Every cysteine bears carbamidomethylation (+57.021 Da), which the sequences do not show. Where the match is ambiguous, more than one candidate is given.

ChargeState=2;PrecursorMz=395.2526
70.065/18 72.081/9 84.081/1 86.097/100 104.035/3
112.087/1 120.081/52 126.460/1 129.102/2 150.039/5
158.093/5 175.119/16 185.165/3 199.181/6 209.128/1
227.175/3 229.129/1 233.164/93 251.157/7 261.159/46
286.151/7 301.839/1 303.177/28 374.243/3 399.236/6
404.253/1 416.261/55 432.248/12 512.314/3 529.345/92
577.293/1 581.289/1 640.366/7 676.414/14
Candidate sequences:
1. LFILGAR (confidence 99%)
Molecular formula: C38H64N10O8
Calculated mass: 788.4909 Da
Error: -0.3 ppm
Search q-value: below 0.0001
Observed mass: 788.491 Da
Order taken from the database: G5-A6
Identified fragments:
70.065/18 [unknown] 72.081/9 [unknown] 84.081/1 [unknown] 86.097/100 [L/I immonium] 104.035/3 [unknown]
112.087/1 [R-NH3 immonium] 120.081/52 [F immonium] 126.460/1 [unknown] 129.102/2 [unknown] 150.039/5 [unknown]
158.093/5 [y1-NH3] 175.119/16 [y1] 185.165/3 [unknown] 199.181/6 [internal IL-CO] 209.128/1 [unknown]
227.175/3 [internal IL] 229.129/1 [y2-NH3] 233.164/93 [a2] 251.157/7 [unknown] 261.159/46 [b2]
286.151/7 [y3-NH3] 301.839/1 [unknown] 303.177/28 [y3] 374.243/3 [b3] 399.236/6 [y4-NH3]
404.253/1 [unknown] 416.261/55 [y4] 432.248/12 [unknown] 512.314/3 [y5-NH3] 529.345/92 [y5]
577.293/1 [unknown] 581.289/1 [unknown] 640.366/7 [unknown] 676.414/14 [y6]

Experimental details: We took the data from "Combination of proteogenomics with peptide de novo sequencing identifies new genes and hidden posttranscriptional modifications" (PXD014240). Organism: Sordaria macrospora. Sample details: strain: R19027 (wild type); genotype: wild type; genome: PRJNA391581; material: mycelium; time: 7 days; medium: BMM liquid medium; method: trypsin digestion, pH 8. Digested with trypsin.